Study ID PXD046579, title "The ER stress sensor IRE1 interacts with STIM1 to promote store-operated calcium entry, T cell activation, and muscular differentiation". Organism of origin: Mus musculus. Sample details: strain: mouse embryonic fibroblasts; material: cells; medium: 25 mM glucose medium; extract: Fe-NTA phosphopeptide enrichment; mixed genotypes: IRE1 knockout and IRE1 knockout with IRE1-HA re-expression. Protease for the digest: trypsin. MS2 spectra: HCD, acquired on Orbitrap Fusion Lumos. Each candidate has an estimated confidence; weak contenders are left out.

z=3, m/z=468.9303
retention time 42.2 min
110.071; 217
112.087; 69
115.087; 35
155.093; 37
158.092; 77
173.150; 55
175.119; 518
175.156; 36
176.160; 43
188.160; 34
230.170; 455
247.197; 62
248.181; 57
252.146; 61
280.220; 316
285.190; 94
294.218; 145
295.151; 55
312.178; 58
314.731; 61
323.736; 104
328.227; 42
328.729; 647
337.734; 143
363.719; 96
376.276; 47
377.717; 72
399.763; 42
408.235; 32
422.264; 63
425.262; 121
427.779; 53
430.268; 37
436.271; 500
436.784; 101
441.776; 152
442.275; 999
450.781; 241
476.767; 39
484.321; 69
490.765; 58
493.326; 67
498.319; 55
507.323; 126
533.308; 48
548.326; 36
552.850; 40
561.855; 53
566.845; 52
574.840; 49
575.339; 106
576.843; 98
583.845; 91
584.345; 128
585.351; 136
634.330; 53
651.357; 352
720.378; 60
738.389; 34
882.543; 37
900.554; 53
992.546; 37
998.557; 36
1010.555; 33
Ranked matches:
  (+229.16)-K(+229.16)S(+79.97)PEIHR (0.99)
Chemical formula: C53[13C]8H104N15[15N]2O18P | Theoretical neutral mass: 1403.7692 Da | Precursor mass error: -0.1 ppm | Bonds covered: 5 of 6 | Observed mass: 1403.769 Da | Order not fixed by the main ion series: P3-E4
Marked peaks: immonium H 110.071; immonium R-NH3 112.087; y_1-NH3 158.092; y_1 175.119; whole tag 230.170; b_1++ 294.218; y_2-NH3 295.151; y_2 312.178; b_2-H3PO4++ 328.729; b_2++ 377.717; y_3-NH3 408.235; y_3 425.262; precursor-H3PO4+++ 436.271; b_4-H3PO4++ 441.776; b_4++ 490.765; b_5-H3PO4++ 498.319; b_6-H3PO4++ 566.845; y_5-NH3 634.330; y_5 651.357; y_6-H3PO4 720.378; b_4-H3PO4 882.543